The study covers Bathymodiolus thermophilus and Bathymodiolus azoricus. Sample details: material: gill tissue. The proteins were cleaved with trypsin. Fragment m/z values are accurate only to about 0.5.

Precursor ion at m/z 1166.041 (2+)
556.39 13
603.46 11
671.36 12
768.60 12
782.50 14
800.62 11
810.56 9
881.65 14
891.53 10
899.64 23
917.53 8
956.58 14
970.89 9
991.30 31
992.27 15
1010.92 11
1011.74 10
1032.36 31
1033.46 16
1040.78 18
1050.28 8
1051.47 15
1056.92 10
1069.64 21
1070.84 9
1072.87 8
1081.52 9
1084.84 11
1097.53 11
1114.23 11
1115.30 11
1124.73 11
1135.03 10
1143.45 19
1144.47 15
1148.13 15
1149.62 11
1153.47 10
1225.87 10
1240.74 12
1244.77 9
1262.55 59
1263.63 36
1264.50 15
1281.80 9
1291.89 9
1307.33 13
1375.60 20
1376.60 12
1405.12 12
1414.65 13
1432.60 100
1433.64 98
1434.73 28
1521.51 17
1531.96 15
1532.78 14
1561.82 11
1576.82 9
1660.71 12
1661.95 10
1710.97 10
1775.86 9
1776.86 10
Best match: LTEVLDEVGLTEDM[Oxidation]VDDMYK
Estimated confidence: 60%
Next best: LTEVLDEVGLTEDMVDDM[Oxidation]YK (prob. 30%)
The fragments leave the site open.
Observed mass: 2330.067 Da
Peak assignments (first sequence): b5 or y4 556.39, y5 or b6 671.36, b7-H2O 782.50, b8 899.64, y7 917.53, b9 956.58, y8 1032.36, y8 M+1 1033.46, b10 1069.64, y9-H2O 1143.45, y10 1262.55, y10 M+1 1263.63, b12-H2O 1281.80, y11 1375.60, y11 M+1 1376.60, b13 or y12-H2O 1414.65, y12 1432.60, y12 M+1 1433.64, b14 1561.82, y14 1660.71, b16 or y15 1775.86